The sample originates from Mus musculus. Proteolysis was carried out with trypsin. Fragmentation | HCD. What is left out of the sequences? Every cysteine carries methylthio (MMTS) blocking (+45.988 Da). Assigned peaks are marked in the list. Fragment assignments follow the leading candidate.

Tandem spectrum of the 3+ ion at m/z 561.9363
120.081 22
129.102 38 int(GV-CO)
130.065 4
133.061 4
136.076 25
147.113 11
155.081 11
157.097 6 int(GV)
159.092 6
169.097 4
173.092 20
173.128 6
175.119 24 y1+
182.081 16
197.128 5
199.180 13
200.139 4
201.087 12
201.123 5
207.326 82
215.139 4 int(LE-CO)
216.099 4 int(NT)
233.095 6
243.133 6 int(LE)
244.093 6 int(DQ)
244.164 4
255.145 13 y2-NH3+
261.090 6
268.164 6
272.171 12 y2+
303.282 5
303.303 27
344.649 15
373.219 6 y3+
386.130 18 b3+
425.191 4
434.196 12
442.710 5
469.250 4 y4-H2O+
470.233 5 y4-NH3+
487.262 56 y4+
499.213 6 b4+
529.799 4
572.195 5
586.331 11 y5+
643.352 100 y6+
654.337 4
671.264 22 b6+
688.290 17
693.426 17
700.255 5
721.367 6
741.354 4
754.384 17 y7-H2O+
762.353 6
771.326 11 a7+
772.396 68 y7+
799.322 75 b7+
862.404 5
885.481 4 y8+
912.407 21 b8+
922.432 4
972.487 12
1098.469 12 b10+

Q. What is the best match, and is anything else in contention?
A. VCHLGDQLEGVNTPR - 99%

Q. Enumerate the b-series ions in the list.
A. b3, b4, b6, b7, b8 and b10.

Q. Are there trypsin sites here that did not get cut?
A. None present.

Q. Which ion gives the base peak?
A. m/z 643.352 is assigned as y6+, that is, the last 6 residues (GVNTPR), charge 1+.